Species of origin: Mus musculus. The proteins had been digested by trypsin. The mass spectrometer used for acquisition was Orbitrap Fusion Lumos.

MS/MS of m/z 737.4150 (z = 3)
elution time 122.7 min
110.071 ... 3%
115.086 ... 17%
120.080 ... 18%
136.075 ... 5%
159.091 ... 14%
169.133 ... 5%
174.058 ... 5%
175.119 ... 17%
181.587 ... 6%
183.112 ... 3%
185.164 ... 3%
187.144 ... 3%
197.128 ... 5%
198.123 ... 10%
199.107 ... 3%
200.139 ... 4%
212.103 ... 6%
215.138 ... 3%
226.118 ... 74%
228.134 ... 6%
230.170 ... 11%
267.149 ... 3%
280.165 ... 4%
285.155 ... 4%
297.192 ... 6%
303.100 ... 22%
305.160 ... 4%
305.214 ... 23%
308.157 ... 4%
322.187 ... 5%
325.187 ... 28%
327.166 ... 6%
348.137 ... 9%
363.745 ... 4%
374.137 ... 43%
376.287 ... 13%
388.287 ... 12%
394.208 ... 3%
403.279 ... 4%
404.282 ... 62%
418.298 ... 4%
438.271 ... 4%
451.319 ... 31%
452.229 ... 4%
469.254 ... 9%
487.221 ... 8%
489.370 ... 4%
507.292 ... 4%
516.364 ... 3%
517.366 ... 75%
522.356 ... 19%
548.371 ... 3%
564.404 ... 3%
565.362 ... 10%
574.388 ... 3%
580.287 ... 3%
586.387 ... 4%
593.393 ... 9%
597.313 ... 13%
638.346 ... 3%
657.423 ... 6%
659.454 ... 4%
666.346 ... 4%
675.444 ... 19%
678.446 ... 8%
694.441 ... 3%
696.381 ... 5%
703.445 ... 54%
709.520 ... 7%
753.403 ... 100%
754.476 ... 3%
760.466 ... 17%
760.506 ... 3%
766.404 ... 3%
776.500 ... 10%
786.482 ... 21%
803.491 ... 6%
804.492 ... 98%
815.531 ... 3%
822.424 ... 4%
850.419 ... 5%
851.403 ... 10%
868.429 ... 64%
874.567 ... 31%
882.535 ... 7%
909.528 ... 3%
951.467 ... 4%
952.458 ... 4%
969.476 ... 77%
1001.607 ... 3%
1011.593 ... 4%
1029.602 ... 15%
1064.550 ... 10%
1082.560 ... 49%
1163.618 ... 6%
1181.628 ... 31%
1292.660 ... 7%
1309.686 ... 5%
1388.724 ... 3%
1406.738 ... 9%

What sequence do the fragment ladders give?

From precursor m/z 737.4150 and charge 3+, the neutral mass comes to 2209.223 Da.

Reading from the C-terminal end, the y series starts at water plus a proton (19.018):
y1 175.119: +156.101 = R
y2 322.187: +147.068 = F
y3 469.254: +147.067 = F
y4 597.313: +128.059 = Q
y5 696.381: +99.068 = V
y6 753.403: +57.022 = G
y7 868.429: +115.026 = maybe D
y8 969.476: +101.047 = T
y9 1082.560: +113.084 = L/I
y10 1181.628: +99.068 = V
y11 1309.686: +128.058 = Q
y12 1406.738: +97.052 = P
Taking the last y ion from MH+ leaves 803.49 = an unread stretch

b ladder from the N-terminus, baseline proton = 1.007:
b1 404.282: +403.275 = V with the terminal +304.21
b2 517.366: +113.084 = L/I
b3 703.445: +186.079 = W
b4 804.492: +101.047 = T
b6 1029.602: +225.110 = possibly P + Q (order not shown)

What the steps support is (+304.21)-VLWTPQVLT{115.026}GVQFFR; they leave the rest open. L stands for leucine or isoleucine, which have the same mass.

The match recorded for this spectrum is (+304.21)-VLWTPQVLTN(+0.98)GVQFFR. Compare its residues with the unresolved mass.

115.026 Da is N(+0.98), whose residues add up to 115.027.
Total: 2209.222 Da calculated, 2209.223 Da from the precursor.

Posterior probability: 99%
Assignments:
mz,ion
120.080,imm F
159.091,imm W
175.119,y1
187.144,internal LT-CO
197.128,internal LT-H2O
198.123,internal PQ-CO
199.107,internal TP
200.139,internal QV-CO
215.138,internal LT
226.118,internal PQ
228.134,internal QV
285.155,internal GVQ
305.160,y2-NH3
305.214,whole tag
322.187,y2
325.187,internal PQV
327.166,internal TPQ
376.287,a1
404.282,b1
438.271,internal PQVL
452.229,y3-NH3
469.254,y3
489.370,a2
517.366,b2
580.287,y4-NH3
597.313,y4
675.444,a3
696.381,y5
703.445,b3
753.403,y6
776.500,a4
786.482,b4-H2O
804.492,b4
851.403,y7-NH3
868.429,y7
951.467,y8-H2O
952.458,y8-NH3
969.476,y8
1001.607,a6
1011.593,b6-H2O
1029.602,b6
1064.550,y9-H2O
1082.560,y9
1163.618,y10-H2O
1181.628,y10
1292.660,y11-NH3
1309.686,y11
1388.724,y12-H2O
1406.738,y12